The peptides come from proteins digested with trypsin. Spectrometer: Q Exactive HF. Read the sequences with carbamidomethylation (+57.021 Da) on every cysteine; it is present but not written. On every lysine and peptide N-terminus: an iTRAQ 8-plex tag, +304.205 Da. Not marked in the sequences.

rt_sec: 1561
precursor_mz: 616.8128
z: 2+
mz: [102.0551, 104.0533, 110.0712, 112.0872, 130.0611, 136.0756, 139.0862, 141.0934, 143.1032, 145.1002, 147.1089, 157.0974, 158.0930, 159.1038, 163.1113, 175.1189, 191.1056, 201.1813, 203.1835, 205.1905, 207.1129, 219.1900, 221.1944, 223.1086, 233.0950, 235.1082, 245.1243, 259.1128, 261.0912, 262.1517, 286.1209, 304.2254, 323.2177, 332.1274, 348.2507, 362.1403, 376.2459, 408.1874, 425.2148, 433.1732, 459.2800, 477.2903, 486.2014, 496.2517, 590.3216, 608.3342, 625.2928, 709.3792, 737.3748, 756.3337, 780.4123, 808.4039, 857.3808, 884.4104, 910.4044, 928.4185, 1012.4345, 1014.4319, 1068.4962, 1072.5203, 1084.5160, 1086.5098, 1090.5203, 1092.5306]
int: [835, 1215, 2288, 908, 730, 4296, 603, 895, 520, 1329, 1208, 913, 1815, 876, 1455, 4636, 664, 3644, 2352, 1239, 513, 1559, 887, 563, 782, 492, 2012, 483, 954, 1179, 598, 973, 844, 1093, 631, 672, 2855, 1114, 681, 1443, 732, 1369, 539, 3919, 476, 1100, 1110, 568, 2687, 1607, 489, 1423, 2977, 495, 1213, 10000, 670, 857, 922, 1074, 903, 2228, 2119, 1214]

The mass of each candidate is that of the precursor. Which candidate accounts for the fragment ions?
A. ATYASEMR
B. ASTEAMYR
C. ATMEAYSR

C (ATMEAYSR). Tally of matched b and y ions: 5 for A, 3 for B and 12 for C.

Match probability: 0.99
Labelled peaks:
102.0551,immonium E
104.0533,immonium M
112.0872,immonium R-NH3
136.0756,immonium Y
158.0930,y1-NH3
175.1189,y1
207.1129,internal AY-CO
233.0950,internal TM
235.1082,internal AY
245.1243,y2-NH3
261.0912,internal ME
262.1517,y2
332.1274,internal MEA
348.2507,a1
362.1403,internal TME
376.2459,b1
408.1874,y3-NH3
425.2148,y3
433.1732,internal TMEA
459.2800,b2-H2O
477.2903,b2
496.2517,y4
590.3216,b3-H2O
608.3342,b3
625.2928,y5
709.3792,a4
737.3748,b4
756.3337,y6
808.4039,b5
857.3808,y7